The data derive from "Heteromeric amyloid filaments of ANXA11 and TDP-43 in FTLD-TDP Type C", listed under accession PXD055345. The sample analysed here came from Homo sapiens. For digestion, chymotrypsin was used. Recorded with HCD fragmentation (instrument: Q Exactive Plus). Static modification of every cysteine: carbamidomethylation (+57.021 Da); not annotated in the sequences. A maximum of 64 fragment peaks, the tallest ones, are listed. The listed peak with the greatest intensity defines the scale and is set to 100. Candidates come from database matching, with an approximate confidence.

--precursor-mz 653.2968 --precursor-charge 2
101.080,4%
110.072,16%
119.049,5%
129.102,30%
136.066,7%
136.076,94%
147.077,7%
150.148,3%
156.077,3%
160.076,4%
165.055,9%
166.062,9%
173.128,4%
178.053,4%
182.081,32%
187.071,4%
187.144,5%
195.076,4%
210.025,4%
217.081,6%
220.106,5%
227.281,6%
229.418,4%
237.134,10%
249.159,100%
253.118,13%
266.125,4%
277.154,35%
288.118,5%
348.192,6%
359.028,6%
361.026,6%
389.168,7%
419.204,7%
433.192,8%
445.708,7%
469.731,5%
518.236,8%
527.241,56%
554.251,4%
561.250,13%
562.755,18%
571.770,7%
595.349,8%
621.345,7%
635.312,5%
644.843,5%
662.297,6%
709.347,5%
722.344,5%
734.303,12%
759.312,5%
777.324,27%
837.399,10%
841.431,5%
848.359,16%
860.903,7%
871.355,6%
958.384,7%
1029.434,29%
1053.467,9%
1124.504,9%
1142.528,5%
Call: YLASHHQTDAY
How sure: secure
Modifications: none
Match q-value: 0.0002
Organism: Homo sapiens
Precursor neutral mass: 1304.579 Da
Peak assignments: 110.072: imm H, 136.076: imm Y, 182.081: y1, 187.071: int. DA, 217.081: int. TD, 249.159: a2, 253.118: y2, 266.125: int. HQ, 277.154: b2, 288.118: int. TDA, 348.192: b3, 419.204: b7++, 433.192: int. ASHH, 469.731: b8++, 518.236: b9-H2O++, 527.241: b9++, 554.251: b10-NH3++, 562.755: b10++, 571.770: y10++, 709.347: b6, 734.303: y6, 837.399: b7, 871.355: y7, 958.384: y8, 1029.434: y9, 1053.467: b9, 1124.504: b10, 1142.528: y10